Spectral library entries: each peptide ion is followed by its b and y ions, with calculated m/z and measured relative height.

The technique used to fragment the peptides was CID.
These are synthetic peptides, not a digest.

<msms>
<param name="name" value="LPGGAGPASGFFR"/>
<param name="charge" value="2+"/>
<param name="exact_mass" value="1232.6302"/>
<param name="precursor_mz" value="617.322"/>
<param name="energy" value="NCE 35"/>
<MZ>175.119 211.144 268.166 322.187 325.187 342.677 391.203 396.224 419.714 453.246 455.233 469.256 483.743 512.254 526.277 550.298 560.780 613.309 621.336 684.346 708.367 765.389 781.399 838.421 909.458 912.457 966.479 1023.501 1059.526 1120.553</MZ>
<y>22 143 86 195 96 12 168 461 117 336 26 65 71 183 432 25 10000 163 5 112 75 24 1846 2482 520 92 457 1666 100 146</y>
<ion>"y1" "b2" "b3" "y2" "b4" "y6(2+)" "y7(2+)" "b5" "y8(2+)" "b6" "y9(2+)" "y3" "y10(2+)" "y11(2+)" "y4" "b7" "y12(2+)" "y5" "b8" "y6" "b9" "b10" "y7" "y8" "y9" "b11" "y10" "y11" "b12" "y12"</ion>
</msms>

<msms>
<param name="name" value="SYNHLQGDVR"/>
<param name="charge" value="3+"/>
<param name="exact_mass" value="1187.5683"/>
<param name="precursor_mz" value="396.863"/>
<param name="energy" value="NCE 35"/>
<MZ>175.119 195.111 251.103 274.187 287.651 308.148 344.193 365.146 372.177 389.214 412.722 446.236 458.201 469.744 502.204 574.294 615.289 687.378 743.347 800.369 824.437 915.396</MZ>
<y>63 7 909 2017 102 84 192 71 694 83 207 1167 656 10000 227 217 119 113 34 4 5 4</y>
<ion>"y1" "y3(2+)" "b2" "y2" "y5(2+)" "b5(2+)" "y6(2+)" "b3" "b6(2+)" "y3" "y7(2+)" "y4" "b8(2+)" "y8(2+)" "b4" "y5" "b5" "y6" "b6" "b7" "y7" "b8"</ion>
</msms>

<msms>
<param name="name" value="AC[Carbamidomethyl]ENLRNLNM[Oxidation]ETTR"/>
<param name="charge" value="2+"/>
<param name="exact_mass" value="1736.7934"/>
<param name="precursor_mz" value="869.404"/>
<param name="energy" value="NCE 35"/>
<MZ>276.167 361.118 377.214 475.161 486.240 497.735 506.257 543.261 575.785 588.245 616.779 632.327 653.292 681.300 689.349 731.824 744.346 753.870 767.335 782.348 833.885 858.389 880.419 971.473 994.462 1085.516 1150.563 1232.551 1263.647 1361.594 1462.641 1506.733 1563.689</MZ>
<y>1002 530 6255 620 119 277 1190 596 1099 2031 510 1322 1230 1293 10000 662 5015 1160 3284 448 2386 1400 811 2856 4905 3037 114 1150 61 4202 1381 84 1499</y>
<ion>"y2" "b3" "y3" "b4" "b8(2+)" "y8(2+)" "y4" "b9(2+)" "y9(2+)" "b5" "b10(2+)" "y10(2+)" "y5" "b11(2+)" "y11(2+)" "b12(2+)" "b6" "y12(2+)" "y6" "b13(2+)" "y13(2+)" "b7" "y7" "b8" "y8" "b9" "y9" "b10" "y10" "b11" "b12" "y12" "b13"</ion>
</msms>

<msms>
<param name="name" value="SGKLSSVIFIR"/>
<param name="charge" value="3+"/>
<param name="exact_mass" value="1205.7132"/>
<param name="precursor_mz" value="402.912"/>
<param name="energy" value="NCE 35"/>
<MZ>137.081 145.061 175.119 218.139 237.140 273.156 274.681 280.656 288.203 324.216 330.190 367.732 386.732 411.248 435.271 460.266 467.790 473.272 516.808 531.837 548.355 560.304 560.348 647.424 659.372 734.456 772.456 821.488 919.525 934.572</MZ>
<y>32 81 501 1287 128 1033 5732 193 2200 707 2114 396 3516 59 10000 672 244 935 157 540 6289 2272 2272 193 5264 17 461 8 14 8</y>
<ion>"b3(2+)" "b2" "y1" "y3(2+)" "b5(2+)" "b3" "y4(2+)" "b6(2+)" "y2" "y5(2+)" "b7(2+)" "y6(2+)" "b8(2+)" "y7(2+)" "y3" "b9(2+)" "y8(2+)" "b5" "b10(2+)" "y9(2+)" "y4" "b6" "y10(2+)" "y5" "b7" "y6" "b8" "y7" "b9" "y8"</ion>
</msms>

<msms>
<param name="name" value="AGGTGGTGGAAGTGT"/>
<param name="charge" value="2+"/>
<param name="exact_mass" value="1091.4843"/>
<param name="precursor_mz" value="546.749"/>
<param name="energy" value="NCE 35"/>
<MZ>177.087 186.087 278.135 287.135 335.156 344.156 401.178 406.193 477.230 502.226 534.252 559.247 591.273 616.269 687.306 692.321 749.342 758.343 806.364 815.364 907.412 916.412 964.433 973.433</MZ>
<y>1632 148 658 554 4539 536 1919 4707 1605 4746 1515 1049 4348 842 5679 789 975 10000 1501 1713 791 5552 803 2194</y>
<ion>"y2" "b3" "y3" "b4" "y4" "b5" "b6" "y5" "y6" "b7" "y7" "b8" "y8" "b9" "b10" "y9" "y10" "b11" "y11" "b12" "y12" "b13" "y13" "b14"</ion>
</msms>

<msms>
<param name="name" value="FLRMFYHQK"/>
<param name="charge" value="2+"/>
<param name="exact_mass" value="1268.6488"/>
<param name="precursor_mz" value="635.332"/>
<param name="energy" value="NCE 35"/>
<MZ>261.160 275.171 288.150 348.189 412.230 417.261 427.205 429.720 498.250 505.255 548.301 562.279 575.294 695.370 722.362 853.403 858.433 995.492 1009.504 1122.588 1123.551</MZ>
<y>352 891 112 61 1146 832 136 339 5405 801 1974 10000 1609 1888 516 915 3933 9238 546 327 1433</y>
<ion>"b2" "y2" "y4(2+)" "b5(2+)" "y3" "b3" "y6(2+)" "b6(2+)" "b7(2+)" "y7(2+)" "b4" "b8(2+)" "y4" "b5" "y5" "y6" "b6" "b7" "y7" "y8" "b8"</ion>
</msms>

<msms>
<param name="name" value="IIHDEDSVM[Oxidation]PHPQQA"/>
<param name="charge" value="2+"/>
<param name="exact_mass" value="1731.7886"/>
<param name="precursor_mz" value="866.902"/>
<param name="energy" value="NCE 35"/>
<MZ>346.172 364.234 412.690 443.225 462.224 479.261 528.737 563.253 577.263 580.284 608.304 645.793 677.337 685.288 694.319 723.331 753.818 758.348 810.360 810.363 822.378 824.372 909.431 923.440 1010.472 1056.467 1125.499 1153.519 1254.542 1290.578 1369.569 1506.628 1515.690</MZ>
<y>192 622 87 1476 51 541 74 195 28 507 659 438 2429 102 21 1659 10000 642 1362 1362 1467 2192 1509 552 1500 2876 1218 123 1168 1068 1511 344 57</y>
<ion>"y3" "b3" "y7(2+)" "y4" "y8(2+)" "b4" "b9(2+)" "y10(2+)" "b10(2+)" "y5" "b5" "b11(2+)" "y6" "y12(2+)" "b12(2+)" "b6" "y13(2+)" "b13(2+)" "y14(2+)" "b7" "b14(2+)" "y7" "b8" "y8" "y9" "b9" "y10" "b10" "y11" "b11" "y12" "y13" "b13"</ion>
</msms>